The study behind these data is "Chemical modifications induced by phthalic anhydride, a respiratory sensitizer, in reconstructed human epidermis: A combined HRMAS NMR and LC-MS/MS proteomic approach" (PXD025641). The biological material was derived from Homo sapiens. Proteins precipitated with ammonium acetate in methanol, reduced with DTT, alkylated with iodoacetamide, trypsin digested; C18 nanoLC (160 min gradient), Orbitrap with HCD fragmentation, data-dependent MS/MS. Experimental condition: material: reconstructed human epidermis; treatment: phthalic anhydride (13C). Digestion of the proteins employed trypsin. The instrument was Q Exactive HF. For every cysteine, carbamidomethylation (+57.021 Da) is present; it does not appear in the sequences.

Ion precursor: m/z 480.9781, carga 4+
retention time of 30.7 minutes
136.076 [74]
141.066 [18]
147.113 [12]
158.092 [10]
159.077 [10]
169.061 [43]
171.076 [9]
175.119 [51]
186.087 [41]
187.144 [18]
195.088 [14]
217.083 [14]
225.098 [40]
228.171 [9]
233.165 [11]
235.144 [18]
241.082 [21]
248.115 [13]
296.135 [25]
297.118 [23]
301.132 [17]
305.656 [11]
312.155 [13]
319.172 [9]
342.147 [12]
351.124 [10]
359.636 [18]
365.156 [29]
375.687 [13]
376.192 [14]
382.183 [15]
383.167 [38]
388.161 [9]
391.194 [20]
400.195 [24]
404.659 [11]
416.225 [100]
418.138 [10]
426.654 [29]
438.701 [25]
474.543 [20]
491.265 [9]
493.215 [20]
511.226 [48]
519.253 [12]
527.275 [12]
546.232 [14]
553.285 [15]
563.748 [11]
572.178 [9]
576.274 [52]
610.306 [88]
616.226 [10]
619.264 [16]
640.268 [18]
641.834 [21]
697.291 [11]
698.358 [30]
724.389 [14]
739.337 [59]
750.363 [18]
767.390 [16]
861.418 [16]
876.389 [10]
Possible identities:
1) HSASQEGQDTIR[+0.9840]GHPGSR (prob. 90%)
Mods: citrullination on R12; Chemical formula: C76H121N29O30; Matched intensity: 39%; Cleavages seen: 13 of 17; Precursor neutral mass: 1919.883 Da; Order not fixed by the main ion series: H1-S2, Q8-D9, T10-I11, G16-S17
Peaks accounted for: 416.23 y4+ | 610.31 y6+ | 175.12 y1+ | 511.23 b5+ | 225.10 b2+ | 383.17 b4+ | 365.16 b4-H2O+ | 296.14 b3+ | 493.22 b5-H2O+ | 640.27 b6+ | 750.36 y7-NH3+ | 767.39 y7+ | 553.29 y5+ | 375.69 y7-NH3++ | 305.66 y6++ | 697.29 b7+ | 158.09 y1-NH3+ | 491.27 y9++ | 319.17 y3+